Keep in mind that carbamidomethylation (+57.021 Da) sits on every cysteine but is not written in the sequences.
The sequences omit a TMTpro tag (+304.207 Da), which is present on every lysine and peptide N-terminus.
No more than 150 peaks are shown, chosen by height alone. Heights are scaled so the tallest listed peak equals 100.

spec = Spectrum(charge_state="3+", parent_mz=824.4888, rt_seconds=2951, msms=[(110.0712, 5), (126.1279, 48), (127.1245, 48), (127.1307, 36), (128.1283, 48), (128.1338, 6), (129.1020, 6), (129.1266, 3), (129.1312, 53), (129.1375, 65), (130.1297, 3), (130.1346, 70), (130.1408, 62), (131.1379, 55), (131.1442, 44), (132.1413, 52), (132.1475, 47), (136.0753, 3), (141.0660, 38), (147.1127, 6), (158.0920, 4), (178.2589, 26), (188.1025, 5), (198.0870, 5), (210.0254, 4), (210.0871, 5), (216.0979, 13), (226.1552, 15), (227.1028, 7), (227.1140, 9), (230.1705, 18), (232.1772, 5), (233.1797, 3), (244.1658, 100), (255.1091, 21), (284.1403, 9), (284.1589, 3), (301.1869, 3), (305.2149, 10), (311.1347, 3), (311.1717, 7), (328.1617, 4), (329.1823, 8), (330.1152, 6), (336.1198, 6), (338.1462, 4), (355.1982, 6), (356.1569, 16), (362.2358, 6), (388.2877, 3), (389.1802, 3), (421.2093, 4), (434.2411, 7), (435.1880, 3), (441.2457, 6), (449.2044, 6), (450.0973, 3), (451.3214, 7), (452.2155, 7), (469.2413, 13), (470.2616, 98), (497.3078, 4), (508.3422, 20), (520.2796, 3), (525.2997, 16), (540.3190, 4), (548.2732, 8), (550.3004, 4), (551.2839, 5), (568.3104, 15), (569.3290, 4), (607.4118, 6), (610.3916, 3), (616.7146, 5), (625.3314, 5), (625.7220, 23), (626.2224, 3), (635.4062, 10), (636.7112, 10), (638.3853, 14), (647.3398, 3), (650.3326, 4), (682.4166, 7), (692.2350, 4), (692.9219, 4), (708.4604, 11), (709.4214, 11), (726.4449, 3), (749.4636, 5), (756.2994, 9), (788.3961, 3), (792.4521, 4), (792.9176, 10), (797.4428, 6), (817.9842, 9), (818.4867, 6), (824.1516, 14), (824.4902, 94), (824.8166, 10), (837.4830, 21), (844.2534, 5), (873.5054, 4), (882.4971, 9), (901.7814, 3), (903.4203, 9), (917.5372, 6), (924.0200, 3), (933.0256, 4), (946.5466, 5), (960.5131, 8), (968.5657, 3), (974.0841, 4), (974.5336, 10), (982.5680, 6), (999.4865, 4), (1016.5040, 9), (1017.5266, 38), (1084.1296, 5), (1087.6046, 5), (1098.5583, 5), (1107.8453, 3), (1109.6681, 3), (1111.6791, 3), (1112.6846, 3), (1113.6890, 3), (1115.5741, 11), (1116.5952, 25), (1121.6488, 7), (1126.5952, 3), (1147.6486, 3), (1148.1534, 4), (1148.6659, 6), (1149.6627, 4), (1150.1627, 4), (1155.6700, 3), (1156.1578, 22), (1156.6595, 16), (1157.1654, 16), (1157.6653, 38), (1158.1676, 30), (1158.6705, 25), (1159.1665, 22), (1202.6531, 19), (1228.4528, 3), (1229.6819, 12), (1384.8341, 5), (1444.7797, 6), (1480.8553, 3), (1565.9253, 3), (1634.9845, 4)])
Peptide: GYIAQHLDKETVGK (99%)
Modified residues: only the fixed ones
Molecular formula: C93[13C]21H186N22[15N]6O31
Share of listed intensity explained: 48%
Bond coverage: 13 of 13
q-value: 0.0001
Protein: Arginine-hydroxylase NDUFAF5, mitochondrial (Ndufaf5, A2APY7)
Fragment ions:
824.4902,precursor+++
130.1346,tag reporter
129.1375,tag reporter
130.1408,tag reporter
131.1379,tag reporter
129.1312,tag reporter
132.1413,tag reporter
127.1245,tag reporter
128.1283,tag reporter
126.1279,tag reporter
132.1475,tag reporter
131.1442,tag reporter
127.1307,tag reporter
837.4830,b5
508.3422,y2
1202.6531,b8
525.2997,b2
638.3853,b3
708.4604,y4
709.4214,b4
635.4062,y6++
305.2149,cleaved tag
974.5336,b6
817.9842,b9++
882.4971,b10++
451.3214,y1
607.4118,y3
982.5680,b12++
917.5372,y11++
128.1338,tag reporter
362.2358,b1
818.4867,b9++ M+1
749.4636,y8++
946.5466,a6
110.0712,Imm-H
1384.8341,y7
873.5054,b10-H2O++
933.0256,b11++
692.9219,y7++
497.3078,a2
1634.9845,y9
974.0841,y12++
130.1297,tag reporter
129.1266,tag reporter
136.0753,Imm-Y
610.3916,a3
924.0200,b11-H2O++

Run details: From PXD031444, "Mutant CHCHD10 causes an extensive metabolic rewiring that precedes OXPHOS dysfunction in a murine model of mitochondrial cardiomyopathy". The material is from Mus musculus. Proteolysis was carried out with trypsin. Recorded with HCD fragmentation (instrument: Orbitrap Fusion Lumos).